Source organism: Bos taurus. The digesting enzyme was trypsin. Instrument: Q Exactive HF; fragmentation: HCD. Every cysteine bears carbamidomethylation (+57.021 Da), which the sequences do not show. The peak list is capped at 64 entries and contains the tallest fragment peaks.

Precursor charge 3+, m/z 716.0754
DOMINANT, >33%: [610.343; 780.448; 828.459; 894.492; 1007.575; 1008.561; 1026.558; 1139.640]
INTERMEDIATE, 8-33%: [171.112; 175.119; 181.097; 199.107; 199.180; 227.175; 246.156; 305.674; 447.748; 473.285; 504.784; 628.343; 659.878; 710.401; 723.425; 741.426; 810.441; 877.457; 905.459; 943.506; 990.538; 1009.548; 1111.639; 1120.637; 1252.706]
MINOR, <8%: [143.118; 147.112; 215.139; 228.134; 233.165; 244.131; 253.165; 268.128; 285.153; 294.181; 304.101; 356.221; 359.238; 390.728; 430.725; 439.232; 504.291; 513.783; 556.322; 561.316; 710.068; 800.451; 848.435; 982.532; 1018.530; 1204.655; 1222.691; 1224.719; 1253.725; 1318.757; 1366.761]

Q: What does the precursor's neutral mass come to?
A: Result 2145.204 Da; calc: (m/z − 1.00728) × 3.

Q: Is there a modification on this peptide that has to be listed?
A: No, there is none to report.

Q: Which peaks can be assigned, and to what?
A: y1 (175.119) | y2 (246.156) | y3 (359.238) | y4 (473.285) | y5 (610.343) | y5^2 (305.674) | y6 (723.425) | y7 (780.448) | y7^2 (390.728) | y8 (894.492) | y8^2 (447.748) | y9 (1007.575) | y9^2 (504.291) | y12 (1318.757) | y12^2 (659.878) | b5 (628.343) | b6 (741.426) | b7 (828.459) | b9 (1026.558) | b9^2 (513.783) | b10 (1139.640) | b12 (1366.761) | y8-NH3 (877.457) | y8-NH3^2 (439.232) | y9-NH3 (990.538) | b2-NH3 (253.165) | b7-H2O (810.441) | b10-H2O^2 (561.316) | a10 (1111.639) | prec-H2O^3 (710.068) | prec-NH3^3 (710.401) | internal GL-CO (143.118) | internal GL (171.112) | internal PT-H2O (181.097) | internal PT (199.107) | internal II-CO (199.180) | internal TL (215.139) | internal II (227.175) | internal IN (228.134) | internal ING (285.153)

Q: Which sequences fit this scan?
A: LREQTLSPTIINGLHNIAR, probability 0.99

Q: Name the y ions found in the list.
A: y1, y2, y3, y4, y5, y6, y7, y8, y9 and y12.

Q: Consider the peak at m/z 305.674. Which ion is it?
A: It is y5^2 at m/z 305.674: the last 5 residues (HNIAR), charge 2+.